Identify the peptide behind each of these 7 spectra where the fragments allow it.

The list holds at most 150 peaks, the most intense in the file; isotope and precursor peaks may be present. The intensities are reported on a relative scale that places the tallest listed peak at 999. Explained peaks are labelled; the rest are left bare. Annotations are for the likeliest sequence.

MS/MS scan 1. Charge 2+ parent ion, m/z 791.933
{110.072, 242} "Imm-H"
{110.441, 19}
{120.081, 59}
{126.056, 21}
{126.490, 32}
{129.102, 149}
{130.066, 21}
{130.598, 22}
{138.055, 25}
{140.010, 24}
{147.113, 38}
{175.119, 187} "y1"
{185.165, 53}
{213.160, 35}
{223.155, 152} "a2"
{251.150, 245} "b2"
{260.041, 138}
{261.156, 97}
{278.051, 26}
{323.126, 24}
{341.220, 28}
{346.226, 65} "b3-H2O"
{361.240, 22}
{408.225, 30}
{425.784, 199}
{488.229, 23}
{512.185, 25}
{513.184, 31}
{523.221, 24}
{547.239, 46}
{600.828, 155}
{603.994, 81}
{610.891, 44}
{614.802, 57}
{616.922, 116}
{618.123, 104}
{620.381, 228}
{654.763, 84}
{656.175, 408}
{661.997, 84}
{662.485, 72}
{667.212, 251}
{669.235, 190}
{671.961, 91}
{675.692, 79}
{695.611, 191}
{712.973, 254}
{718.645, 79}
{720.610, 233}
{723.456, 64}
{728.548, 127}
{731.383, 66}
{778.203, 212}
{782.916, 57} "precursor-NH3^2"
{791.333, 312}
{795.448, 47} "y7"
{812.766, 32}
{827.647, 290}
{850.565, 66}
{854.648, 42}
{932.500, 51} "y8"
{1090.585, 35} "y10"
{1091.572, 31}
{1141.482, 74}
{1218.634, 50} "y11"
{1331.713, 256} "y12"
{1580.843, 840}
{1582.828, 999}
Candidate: HLLQSAHHVEALAR as its M+1 isotope - 0.75 or something unlisted - 0.25

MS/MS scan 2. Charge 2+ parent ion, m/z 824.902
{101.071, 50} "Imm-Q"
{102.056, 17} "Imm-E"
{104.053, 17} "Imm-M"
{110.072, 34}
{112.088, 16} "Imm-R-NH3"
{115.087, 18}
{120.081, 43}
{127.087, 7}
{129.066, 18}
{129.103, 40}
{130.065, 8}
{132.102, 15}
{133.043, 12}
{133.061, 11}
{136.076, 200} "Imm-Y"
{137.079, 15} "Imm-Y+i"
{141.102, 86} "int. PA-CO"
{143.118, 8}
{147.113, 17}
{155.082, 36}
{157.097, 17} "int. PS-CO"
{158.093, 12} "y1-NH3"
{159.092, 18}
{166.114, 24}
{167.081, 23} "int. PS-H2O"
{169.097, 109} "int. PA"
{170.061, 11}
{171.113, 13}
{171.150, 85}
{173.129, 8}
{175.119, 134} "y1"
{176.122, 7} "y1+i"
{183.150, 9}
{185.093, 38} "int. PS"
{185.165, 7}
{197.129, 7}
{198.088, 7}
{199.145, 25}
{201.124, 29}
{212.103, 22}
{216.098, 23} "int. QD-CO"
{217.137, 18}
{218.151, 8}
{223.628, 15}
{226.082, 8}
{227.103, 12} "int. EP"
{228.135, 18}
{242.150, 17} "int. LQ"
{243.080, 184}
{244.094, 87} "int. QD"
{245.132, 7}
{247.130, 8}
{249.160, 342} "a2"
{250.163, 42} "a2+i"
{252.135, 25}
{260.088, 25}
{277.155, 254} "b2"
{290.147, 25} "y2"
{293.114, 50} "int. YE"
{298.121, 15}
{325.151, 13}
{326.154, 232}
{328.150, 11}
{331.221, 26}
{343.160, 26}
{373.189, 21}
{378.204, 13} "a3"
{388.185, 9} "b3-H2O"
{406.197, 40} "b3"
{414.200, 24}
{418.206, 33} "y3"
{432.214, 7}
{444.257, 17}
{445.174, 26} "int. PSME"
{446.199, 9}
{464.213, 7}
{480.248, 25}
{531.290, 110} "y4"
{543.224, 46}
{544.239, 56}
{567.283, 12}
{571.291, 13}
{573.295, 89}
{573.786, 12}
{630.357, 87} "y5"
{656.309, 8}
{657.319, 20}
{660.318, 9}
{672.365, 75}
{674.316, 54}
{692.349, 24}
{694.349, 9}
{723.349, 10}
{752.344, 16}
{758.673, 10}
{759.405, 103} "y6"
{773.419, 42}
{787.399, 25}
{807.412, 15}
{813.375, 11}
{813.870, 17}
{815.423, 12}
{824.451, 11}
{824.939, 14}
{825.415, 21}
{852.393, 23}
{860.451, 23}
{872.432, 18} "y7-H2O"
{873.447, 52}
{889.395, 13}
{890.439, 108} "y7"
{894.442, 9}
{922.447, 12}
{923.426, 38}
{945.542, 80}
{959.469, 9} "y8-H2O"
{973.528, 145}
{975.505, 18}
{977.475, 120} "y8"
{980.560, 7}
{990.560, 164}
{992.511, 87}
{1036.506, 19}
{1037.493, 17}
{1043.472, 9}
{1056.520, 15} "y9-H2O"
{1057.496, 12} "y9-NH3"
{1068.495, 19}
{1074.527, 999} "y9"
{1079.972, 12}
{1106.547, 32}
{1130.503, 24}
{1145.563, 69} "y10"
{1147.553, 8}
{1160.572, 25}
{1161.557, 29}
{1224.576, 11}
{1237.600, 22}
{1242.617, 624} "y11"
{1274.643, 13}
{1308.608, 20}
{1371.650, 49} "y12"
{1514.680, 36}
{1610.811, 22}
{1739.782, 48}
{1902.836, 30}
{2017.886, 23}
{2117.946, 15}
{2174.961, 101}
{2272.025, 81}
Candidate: IYEPAPSMEVLQDR as its M+1 isotope - 0.90
Mods: none
Calculated monoisotopic mass: 1646.7974 Da
Explained intensity: 56%
Bonds covered: 12 of 13
Protein's organism: Trypanosoma brucei

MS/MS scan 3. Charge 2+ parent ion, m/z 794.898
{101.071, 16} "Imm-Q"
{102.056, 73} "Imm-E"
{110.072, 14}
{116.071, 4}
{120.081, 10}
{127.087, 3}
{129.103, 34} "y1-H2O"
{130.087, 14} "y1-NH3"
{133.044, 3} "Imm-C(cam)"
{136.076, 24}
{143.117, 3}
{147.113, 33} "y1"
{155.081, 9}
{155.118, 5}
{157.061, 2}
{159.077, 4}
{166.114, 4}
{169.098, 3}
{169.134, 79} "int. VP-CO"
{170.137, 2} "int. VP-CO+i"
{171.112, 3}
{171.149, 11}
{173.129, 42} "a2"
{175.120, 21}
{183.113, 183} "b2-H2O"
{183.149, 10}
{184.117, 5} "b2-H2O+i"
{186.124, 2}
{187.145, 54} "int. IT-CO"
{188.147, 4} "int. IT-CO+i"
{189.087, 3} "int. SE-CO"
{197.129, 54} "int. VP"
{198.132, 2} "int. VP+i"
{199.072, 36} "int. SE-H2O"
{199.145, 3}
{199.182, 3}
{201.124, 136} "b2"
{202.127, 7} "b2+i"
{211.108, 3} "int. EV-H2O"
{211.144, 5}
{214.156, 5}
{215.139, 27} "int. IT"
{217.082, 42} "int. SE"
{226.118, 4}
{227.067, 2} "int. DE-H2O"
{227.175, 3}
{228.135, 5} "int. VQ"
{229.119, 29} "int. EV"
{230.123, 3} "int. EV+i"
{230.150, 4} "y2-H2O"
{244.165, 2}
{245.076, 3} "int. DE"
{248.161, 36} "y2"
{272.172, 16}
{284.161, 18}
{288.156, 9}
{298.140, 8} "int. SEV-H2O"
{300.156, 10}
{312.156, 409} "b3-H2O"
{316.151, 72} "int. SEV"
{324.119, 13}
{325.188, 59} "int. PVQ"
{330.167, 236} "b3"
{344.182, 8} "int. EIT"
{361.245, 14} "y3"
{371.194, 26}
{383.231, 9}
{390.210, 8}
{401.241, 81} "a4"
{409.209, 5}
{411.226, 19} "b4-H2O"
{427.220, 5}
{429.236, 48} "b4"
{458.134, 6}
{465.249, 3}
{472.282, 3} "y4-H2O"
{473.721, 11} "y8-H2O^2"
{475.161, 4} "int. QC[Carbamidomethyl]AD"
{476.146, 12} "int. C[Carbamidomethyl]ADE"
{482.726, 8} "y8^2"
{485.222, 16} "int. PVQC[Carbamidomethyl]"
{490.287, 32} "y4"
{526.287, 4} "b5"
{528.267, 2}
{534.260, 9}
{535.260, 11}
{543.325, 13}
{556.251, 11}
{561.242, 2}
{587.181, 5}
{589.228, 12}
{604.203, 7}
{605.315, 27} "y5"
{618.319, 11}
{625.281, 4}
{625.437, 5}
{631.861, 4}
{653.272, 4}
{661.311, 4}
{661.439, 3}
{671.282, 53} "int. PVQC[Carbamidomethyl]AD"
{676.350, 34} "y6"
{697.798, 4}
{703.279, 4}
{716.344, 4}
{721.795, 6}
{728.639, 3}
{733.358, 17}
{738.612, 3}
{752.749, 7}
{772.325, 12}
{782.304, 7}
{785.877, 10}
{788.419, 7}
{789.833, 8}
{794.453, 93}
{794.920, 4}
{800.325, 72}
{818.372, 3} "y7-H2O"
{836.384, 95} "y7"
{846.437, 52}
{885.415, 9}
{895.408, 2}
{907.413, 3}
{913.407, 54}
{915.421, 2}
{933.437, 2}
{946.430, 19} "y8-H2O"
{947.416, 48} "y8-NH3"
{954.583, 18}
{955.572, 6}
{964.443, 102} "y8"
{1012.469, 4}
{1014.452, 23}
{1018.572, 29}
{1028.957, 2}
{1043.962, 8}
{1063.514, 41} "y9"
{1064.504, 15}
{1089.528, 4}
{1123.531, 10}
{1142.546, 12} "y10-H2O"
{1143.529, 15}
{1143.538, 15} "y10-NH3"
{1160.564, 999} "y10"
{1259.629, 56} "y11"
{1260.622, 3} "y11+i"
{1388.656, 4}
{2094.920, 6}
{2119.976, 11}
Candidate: LSEVPVQC[Carbamidomethyl]ADEITK - 0.99
Mods: carbamidomethylation on C8
Calculated monoisotopic mass: 1587.7814 Da
Explained intensity: 79%
Bonds covered: 12 of 13
Protein's organism: Trypanosoma brucei

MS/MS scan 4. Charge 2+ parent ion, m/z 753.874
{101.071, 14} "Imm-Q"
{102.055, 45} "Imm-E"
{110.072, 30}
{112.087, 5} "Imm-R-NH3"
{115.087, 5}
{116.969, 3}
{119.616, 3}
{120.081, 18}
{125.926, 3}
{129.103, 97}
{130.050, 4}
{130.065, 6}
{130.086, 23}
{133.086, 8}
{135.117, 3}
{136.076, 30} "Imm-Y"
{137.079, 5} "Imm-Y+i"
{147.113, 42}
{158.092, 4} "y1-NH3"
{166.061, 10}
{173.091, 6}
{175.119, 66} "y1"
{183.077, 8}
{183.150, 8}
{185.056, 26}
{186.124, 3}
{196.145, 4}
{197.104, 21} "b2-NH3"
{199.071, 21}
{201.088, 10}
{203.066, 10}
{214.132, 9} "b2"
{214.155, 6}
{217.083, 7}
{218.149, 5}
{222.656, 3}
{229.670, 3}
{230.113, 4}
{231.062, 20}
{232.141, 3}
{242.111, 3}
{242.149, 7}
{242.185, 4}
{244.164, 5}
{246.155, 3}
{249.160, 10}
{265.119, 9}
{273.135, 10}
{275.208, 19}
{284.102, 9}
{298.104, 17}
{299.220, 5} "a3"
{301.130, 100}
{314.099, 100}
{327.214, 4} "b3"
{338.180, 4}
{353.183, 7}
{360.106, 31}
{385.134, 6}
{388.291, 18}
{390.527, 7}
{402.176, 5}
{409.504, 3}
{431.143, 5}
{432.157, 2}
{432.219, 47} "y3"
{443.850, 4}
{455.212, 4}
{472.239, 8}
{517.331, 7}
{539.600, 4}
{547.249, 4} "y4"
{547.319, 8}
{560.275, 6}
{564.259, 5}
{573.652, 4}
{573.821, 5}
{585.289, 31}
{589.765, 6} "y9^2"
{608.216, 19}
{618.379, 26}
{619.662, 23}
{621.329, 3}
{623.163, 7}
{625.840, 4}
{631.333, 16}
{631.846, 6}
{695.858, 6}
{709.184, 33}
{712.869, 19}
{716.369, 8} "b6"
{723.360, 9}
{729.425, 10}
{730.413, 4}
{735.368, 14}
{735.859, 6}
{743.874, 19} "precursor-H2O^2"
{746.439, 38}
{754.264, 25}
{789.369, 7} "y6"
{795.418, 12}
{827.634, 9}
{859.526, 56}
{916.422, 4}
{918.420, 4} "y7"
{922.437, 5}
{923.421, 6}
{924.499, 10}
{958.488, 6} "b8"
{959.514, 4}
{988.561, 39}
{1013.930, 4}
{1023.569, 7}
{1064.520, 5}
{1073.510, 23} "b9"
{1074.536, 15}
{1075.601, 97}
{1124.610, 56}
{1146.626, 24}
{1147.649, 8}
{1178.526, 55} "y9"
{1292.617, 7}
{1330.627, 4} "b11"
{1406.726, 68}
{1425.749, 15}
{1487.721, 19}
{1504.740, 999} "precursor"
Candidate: GRIPYELEDQER as its M+2 isotope - 0.35 or something unlisted - 0.65

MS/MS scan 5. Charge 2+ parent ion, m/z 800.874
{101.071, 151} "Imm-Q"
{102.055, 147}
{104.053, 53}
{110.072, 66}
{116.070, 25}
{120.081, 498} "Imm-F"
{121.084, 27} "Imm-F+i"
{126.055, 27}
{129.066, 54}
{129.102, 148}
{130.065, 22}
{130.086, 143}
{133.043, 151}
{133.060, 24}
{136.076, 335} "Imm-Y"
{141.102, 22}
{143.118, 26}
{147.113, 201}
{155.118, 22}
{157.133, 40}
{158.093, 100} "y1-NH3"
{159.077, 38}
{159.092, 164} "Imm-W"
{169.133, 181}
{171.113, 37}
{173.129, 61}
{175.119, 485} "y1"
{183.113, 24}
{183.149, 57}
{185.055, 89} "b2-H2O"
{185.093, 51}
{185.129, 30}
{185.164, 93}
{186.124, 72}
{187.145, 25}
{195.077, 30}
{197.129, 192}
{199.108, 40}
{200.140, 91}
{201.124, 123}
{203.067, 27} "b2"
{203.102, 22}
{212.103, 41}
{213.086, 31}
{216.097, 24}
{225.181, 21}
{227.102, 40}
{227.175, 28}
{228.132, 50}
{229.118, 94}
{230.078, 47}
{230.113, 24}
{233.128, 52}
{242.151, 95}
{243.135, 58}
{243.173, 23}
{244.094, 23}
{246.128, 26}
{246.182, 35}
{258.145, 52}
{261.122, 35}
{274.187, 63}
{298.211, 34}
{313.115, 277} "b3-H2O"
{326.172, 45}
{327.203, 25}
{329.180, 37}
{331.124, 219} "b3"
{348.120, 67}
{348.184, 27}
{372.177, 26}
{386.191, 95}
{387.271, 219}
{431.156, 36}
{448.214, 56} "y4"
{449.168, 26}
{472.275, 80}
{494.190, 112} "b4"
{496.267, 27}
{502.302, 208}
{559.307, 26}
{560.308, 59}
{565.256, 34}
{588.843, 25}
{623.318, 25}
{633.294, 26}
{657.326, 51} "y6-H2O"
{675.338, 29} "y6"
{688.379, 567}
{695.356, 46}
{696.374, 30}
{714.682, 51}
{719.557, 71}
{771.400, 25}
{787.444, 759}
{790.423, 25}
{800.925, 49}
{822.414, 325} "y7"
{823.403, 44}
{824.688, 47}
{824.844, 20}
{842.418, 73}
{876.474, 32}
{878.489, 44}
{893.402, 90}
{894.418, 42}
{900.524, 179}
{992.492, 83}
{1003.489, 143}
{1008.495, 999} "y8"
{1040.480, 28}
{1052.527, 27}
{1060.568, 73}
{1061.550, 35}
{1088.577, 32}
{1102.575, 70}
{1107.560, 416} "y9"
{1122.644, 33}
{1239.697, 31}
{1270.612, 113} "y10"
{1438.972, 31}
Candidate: N[Deamidated]SQYVWFNLASDR - 0.95
Mods: deamidation on N1
Calculated monoisotopic mass: 1599.7318 Da
Explained intensity: 39%
Bonds covered: 8 of 12
Protein's organism: Trypanosoma brucei

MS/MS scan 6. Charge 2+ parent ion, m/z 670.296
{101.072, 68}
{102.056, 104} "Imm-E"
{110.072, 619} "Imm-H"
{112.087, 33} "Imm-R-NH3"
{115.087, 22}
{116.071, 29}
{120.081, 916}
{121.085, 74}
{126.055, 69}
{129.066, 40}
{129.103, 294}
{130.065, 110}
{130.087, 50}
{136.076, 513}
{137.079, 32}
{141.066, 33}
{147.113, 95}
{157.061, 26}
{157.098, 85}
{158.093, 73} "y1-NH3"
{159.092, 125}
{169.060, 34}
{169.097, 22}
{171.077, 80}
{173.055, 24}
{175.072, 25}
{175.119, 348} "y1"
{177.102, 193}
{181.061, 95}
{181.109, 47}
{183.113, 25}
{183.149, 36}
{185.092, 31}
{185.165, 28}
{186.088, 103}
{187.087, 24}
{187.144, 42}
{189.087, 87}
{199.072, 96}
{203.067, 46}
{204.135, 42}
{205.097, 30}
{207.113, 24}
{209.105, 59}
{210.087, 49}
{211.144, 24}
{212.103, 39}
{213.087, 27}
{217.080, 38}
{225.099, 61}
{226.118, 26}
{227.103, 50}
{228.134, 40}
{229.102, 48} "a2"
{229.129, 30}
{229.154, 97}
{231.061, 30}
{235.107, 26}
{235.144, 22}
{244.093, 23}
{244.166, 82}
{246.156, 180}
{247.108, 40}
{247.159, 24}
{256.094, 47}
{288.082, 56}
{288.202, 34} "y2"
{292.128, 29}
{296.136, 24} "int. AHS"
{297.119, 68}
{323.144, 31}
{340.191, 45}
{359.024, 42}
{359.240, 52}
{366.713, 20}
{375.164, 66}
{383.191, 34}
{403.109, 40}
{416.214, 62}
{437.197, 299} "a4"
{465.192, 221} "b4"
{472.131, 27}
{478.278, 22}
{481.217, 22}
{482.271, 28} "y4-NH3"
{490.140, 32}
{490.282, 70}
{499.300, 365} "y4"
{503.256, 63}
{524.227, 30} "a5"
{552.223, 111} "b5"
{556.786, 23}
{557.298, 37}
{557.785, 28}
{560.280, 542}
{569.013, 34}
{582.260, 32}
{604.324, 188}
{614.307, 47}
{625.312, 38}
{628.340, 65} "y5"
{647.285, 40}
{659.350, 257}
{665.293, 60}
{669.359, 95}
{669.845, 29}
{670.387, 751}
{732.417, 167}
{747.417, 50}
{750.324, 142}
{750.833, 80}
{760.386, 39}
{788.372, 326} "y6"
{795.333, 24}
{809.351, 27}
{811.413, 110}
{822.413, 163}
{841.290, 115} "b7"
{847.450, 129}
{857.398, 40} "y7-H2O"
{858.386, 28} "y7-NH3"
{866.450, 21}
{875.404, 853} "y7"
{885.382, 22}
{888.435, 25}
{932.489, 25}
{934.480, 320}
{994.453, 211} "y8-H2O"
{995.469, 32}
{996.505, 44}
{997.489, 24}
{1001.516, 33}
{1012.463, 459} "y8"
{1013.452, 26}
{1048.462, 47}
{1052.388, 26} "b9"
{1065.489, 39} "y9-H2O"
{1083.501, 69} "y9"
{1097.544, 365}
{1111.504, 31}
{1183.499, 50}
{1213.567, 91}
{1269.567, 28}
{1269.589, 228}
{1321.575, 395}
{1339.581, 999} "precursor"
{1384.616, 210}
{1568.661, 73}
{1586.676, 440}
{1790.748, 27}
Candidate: C[Pyro-carbamidomethyl]IAHSC[Carbamidomethyl]EPNLR - 0.75 or something unlisted - 0.25

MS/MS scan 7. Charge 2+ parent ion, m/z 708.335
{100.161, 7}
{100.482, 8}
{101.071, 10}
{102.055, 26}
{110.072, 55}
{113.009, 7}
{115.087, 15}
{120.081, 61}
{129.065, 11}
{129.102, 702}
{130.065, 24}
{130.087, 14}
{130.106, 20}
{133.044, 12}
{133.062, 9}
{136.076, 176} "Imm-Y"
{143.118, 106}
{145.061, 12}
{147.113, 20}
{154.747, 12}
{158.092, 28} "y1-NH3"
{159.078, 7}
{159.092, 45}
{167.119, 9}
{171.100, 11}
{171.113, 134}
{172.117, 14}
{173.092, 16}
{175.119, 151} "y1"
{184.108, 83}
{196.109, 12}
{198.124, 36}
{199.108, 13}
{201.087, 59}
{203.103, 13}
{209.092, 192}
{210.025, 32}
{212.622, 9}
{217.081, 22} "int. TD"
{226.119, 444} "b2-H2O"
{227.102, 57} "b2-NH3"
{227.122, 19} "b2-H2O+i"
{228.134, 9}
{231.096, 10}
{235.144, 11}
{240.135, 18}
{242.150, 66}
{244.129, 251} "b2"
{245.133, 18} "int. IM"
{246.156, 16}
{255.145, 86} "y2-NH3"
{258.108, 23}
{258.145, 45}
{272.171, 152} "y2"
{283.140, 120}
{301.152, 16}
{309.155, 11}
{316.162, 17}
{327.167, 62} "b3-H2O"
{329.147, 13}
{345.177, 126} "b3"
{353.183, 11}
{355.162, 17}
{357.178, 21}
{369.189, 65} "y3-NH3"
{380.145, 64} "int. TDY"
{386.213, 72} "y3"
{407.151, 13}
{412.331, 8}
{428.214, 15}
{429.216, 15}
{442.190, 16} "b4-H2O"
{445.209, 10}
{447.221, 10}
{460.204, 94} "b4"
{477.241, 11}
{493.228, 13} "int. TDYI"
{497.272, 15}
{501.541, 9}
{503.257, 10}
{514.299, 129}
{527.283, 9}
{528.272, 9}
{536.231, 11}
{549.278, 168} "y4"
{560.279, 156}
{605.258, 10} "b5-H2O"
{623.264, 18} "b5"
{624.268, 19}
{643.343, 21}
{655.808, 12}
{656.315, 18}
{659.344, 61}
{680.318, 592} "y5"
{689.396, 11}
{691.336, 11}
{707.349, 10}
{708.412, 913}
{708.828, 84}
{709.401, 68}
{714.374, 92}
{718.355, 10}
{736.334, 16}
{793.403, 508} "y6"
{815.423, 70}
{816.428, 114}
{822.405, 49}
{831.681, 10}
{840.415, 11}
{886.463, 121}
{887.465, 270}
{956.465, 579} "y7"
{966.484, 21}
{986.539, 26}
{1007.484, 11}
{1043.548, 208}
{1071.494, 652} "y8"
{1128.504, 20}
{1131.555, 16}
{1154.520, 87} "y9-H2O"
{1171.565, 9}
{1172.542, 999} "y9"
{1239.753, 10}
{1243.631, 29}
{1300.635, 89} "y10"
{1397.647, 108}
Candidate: DKTDYIMYNPR - 0.99
Mods: none
Calculated monoisotopic mass: 1414.6551 Da
Explained intensity: 52%
Bonds covered: 10 of 10
Protein's organism: Trypanosoma brucei

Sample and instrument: The sample was sourced from Trypanosoma brucei. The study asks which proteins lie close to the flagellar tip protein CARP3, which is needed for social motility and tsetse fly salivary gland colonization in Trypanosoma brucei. The protease here was trypsin. The instrument was Q Exactive. The peak lists were processed by MaxQuant, which moves fragments of known charge to their 1+ m/z.